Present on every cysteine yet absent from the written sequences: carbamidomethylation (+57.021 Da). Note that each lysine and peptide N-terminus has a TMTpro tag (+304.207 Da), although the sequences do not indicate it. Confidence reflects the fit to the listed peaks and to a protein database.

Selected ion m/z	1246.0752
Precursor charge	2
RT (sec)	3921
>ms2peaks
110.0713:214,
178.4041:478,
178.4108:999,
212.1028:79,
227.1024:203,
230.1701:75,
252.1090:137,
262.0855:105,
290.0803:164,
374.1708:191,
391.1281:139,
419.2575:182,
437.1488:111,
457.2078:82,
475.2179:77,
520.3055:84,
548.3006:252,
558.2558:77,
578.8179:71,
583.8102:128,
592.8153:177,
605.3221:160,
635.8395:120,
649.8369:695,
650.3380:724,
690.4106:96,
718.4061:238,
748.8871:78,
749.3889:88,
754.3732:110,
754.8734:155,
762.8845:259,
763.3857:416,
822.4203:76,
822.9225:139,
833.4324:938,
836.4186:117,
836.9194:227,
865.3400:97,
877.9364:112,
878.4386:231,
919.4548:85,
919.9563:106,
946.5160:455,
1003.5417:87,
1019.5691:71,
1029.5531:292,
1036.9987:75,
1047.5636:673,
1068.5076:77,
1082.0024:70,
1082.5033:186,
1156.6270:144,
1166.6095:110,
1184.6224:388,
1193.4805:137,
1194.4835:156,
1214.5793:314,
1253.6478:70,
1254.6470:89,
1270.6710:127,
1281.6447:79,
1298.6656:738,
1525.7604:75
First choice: NEGIDLTHNPEFTTCEFY
Certainty: 99%
Alternatives: none
Mods: only the fixed ones
Precursor error: +1.0 ppm
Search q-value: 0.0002
Protein: Lysine--tRNA ligase (KARS1, Q15046)
Location: 324-341
Neutral mass: 2490.136 Da
Peptide ends: one end was not made by the enzyme
Marked peaks:
m/z 1193.4805: y9
m/z 419.2575: b1
m/z 548.3006: b2
m/z 605.3221: b3
m/z 718.4061: b4
m/z 833.4324: b5
m/z 946.5160: b6
m/z 1047.5636: b7
m/z 1184.6224: b8
m/z 1298.6656: b9
m/z 649.8369: b9 2+
m/z 762.8845: b11 2+
m/z 836.4186: b12 2+
m/z 1082.0024: b16 2+
m/z 1029.5531: b7-H2O
m/z 1166.6095: b8-H2O
m/z 1281.6447: b9-NH3
m/z 754.3732: b11-NH3 2+
m/z 877.9364: b13-H2O 2+
m/z 520.3055: a2
m/z 690.4106: a4
m/z 1019.5691: a7
m/z 1156.6270: a8
m/z 1270.6710: a9
m/z 212.1028: int(NP)
m/z 227.1024: int(PE)
m/z 252.1090: int(HN)
m/z 262.0855: int(TC)
m/z 290.0803: int(CE)
m/z 374.1708: int(PEF)
m/z 391.1281: int(TCE)
m/z 437.1488: int(CEF)
m/z 475.2179: int(PEFT)
m/z 110.0713: imm(H)
m/z 650.3380: b9 2+ iso1
m/z 754.8734: b11-NH3 2+ iso1
m/z 763.3857: b11 2+ iso1
m/z 836.9194: b12 2+ iso1
m/z 878.4386: b13-H2O 2+ iso1
m/z 1194.4835: y9 iso1

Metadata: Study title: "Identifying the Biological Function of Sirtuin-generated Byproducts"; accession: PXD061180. The sample material stems from Homo sapiens. Sample details: strain: HCT116; material: cell lysate; extract: soluble fraction after 48-58 °C heat gradient; multiplexed treatments: water control, O-acetyl-ADP-ribose, ADP-ribose, nicotinamide, NAD, AMP (1 mM each). The proteins had been digested by trypsin. Fragmentation was carried out by HCD, with Orbitrap Fusion Lumos as the instrument.